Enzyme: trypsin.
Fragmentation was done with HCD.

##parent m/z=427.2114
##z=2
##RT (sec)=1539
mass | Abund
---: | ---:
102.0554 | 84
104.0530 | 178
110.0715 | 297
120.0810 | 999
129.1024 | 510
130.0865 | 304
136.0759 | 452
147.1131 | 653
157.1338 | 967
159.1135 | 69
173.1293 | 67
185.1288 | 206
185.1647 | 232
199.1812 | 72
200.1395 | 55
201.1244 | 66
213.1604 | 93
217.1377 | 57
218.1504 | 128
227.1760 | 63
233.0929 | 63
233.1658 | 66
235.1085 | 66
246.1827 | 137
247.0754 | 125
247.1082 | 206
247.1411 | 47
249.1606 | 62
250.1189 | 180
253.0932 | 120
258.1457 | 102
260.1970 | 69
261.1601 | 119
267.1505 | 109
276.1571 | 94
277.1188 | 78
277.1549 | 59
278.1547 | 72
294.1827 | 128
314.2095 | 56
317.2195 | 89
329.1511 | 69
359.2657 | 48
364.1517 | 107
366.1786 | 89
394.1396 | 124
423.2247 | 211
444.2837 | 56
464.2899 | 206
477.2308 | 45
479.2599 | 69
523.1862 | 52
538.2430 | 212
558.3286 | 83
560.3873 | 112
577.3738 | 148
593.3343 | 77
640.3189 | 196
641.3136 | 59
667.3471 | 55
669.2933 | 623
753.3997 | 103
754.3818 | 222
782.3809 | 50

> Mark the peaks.
102.0554 is immonium E, 104.0530 is immonium M, 120.0810 is immonium F, 129.1024 is y1-H2O+, 130.0865 is y1-NH3+, 147.1131 is y1+, 157.1338 is a2+, 185.1288 is b2+, 247.0754 is int. MD, 258.1457 is y2-H2O+, 276.1571 is y2+, 277.1188 is int. FE, 423.2247 is y3+, 523.1862 is int. MDFE, 669.2933 is y5+, 782.3809 is y6+

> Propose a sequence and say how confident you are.
ALMDFEK - very strong, 99%

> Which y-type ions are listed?
y1, y2, y3, y5 and y6.